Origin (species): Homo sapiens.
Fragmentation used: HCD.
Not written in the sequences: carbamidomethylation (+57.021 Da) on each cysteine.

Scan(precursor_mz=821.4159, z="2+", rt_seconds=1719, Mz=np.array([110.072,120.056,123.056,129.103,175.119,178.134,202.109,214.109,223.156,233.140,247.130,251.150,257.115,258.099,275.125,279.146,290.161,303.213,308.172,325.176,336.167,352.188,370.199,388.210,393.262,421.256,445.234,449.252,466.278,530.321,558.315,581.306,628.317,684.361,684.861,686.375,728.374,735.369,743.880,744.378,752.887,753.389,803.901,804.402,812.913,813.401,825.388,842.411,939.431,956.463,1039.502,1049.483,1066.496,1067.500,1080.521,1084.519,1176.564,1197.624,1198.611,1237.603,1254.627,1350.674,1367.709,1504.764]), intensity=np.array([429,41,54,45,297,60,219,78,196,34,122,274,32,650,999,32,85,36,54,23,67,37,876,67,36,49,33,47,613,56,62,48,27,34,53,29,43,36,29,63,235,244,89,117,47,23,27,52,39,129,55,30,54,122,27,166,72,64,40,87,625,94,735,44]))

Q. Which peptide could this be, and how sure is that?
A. HHLGIQNNFDYKR
ID confidence: 99%

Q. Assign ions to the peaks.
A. 175.119 y(1) | 303.213 y(2) | 466.278 y(3) | 581.306 y(4) | 728.374 y(5) | 842.411 y(6) | 956.463 y(7) | 1084.519 y(8) | 1254.627 y(10) | 1367.709 y(11) | 684.361 y(11)++ | 1504.764 y(12) | 752.887 y(12)++ | 275.125 b(2) | 388.210 b(3) | 445.234 b(4) | 558.315 b(5) | 686.375 b(6) | 1176.564 b(10) | 449.252 y(3)-NH3 | 825.388 y(6)-NH3 | 939.431 y(7)-NH3 | 1067.500 y(8)-NH3 | 1237.603 y(10)-NH3 | 1350.674 y(11)-NH3 | 743.880 y(12)-H2O++ | 744.378 y(12)-NH3++ | 257.115 b(2)-H2O | 370.199 b(3)-H2O | 247.130 a(2) | 530.321 a(5) | 812.913 precursor-NH3++ | 223.156 internal HL-CO | 251.150 internal HL | 308.172 internal HLG | 421.256 internal HLGI | 110.072 immonium H | 684.861 y(11)++ isotope | 753.389 y(12)++ isotope

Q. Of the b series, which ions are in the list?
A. b2, b3, b4, b5, b6 and b10.

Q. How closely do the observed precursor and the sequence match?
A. Calculated m/z: 821.4159; error: 0.0 ppm.

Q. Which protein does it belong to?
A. Deoxynucleoside triphosphate triphosphohydrolase SAMHD1 (SAMHD1, Q9Y3Z3), residues 321 to 333.